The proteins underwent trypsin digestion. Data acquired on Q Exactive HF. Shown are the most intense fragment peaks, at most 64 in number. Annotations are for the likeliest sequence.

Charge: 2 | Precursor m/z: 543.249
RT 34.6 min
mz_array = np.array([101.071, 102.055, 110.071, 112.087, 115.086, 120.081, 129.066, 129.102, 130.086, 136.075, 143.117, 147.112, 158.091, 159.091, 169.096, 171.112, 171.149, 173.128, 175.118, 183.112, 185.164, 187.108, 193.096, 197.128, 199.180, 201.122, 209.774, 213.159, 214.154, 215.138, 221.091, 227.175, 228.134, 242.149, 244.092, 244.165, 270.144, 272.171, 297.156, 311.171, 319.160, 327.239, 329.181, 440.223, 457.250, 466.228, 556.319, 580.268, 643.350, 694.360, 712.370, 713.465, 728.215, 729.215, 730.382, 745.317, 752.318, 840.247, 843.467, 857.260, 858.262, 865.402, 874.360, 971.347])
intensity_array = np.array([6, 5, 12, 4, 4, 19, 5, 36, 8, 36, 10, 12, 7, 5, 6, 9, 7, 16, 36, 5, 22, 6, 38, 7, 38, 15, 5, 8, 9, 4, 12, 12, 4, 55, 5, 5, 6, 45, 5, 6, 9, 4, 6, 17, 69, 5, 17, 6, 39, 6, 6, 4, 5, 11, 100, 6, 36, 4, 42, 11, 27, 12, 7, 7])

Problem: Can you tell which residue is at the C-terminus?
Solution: K = lysine.

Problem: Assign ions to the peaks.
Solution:
147.112,y1 +K
319.160,y3 +GD
466.228,y4 +F
580.268,y5 +N
752.318,y7 +GD
865.402,y8 +I
221.091,b2 +GY
129.102,y1-H2O
130.086,y1-NH3
193.096,a2
120.081,F immonium
136.075,Y immonium

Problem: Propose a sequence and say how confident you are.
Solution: GYIGDNFGDK
Match confidence: high, 99%
Probably mixed in: AGILSSVPANR (2+), giving b2 129.066, y1 175.118, b3 242.149, y4 457.250, y5 556.319, y6 643.350, y7 730.382, y8 843.467